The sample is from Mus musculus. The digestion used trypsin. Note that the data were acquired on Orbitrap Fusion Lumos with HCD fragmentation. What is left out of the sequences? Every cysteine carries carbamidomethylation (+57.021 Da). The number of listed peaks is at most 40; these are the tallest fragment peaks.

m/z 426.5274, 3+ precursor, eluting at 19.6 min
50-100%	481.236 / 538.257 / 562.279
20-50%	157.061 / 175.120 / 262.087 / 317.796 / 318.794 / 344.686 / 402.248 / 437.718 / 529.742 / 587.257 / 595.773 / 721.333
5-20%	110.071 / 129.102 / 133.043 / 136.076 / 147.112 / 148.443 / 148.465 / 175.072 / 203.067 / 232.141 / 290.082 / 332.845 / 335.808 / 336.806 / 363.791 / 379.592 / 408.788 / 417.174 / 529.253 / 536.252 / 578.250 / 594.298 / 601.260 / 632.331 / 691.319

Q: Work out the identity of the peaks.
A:
538.257  y9 2+
481.236  y8 2+
529.742  y9-NH3 2+
587.257  y10-NH3 2+
175.120  y1
437.718  y7 2+
595.773  y10 2+
344.686  y5 2+
175.072  a2
203.067  b2
529.253  y9-H2O 2+

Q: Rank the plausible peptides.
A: SDNSGENRGWR
How sure: very high, 99%

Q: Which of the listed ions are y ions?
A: y1, y5, y7, y8, y9 and y10.

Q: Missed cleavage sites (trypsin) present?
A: The peptide has 1, after R8.

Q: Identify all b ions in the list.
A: b2.